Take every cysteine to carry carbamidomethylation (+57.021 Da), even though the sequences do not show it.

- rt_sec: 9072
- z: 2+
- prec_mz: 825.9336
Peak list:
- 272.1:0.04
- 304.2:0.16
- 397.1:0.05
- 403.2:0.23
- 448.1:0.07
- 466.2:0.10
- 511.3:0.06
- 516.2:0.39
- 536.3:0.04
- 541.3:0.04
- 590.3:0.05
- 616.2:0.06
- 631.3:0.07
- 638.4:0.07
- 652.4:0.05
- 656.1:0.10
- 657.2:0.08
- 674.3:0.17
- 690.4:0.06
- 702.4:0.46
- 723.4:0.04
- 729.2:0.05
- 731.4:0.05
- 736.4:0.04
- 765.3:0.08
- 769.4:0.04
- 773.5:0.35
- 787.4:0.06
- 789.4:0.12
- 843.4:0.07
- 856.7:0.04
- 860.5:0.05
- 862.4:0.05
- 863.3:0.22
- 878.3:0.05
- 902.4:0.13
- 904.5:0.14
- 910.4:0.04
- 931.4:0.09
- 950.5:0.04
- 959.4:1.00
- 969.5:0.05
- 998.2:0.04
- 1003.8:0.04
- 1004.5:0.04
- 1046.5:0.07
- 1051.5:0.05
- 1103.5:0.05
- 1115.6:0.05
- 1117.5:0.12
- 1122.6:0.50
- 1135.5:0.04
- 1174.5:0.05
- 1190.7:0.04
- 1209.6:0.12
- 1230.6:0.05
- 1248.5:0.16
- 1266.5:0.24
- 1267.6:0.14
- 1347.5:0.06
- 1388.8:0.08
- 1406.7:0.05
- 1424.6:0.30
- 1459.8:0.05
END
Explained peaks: {"304.2": "y2 +ER", "403.2": "y3 +V", "516.2": "y4 +L", "702.4": "y5 +W", "773.5": "y6 +A", "902.4": "y7 +E", "959.4": "y8 +G", "1122.6": "y9 +Y", "1209.6": "y10 +S", "1266.5": "y11 +G", "1424.6": "y13 +GT", "769.4": "y14^2+ +I", "878.3": "b9", "1135.5": "b11 +AW", "1406.7": "y13-H2O", "511.3": "b6-H2O", "674.3": "b7-H2O", "731.4": "b8-H2O", "860.5": "b9-H2O", "931.4": "b10-H2O", "1117.5": "b11-H2O", "1230.6": "b12-H2O", "1248.5": "b12 or y11-H2O", "1267.6": "y11 M+1"}
Best match: LIGTGSYGEAWLVER (0.99)
Modified residues: none
Formula: C75H115N19O23
Share of listed intensity explained: 66%
Backbone bonds with an ion: 12 of 14
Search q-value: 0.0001
Measured neutral mass: 1649.853 Da
Residues whose order the peaks leave open: G3-T4, E14-R15

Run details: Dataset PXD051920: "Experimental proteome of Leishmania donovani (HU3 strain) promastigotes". Biological source: Leishmania donovani. The sample was digested using trypsin. Acquired on LTQ Orbitrap Velos. Fragment masses are of low resolution, good to about 0.5 m/z.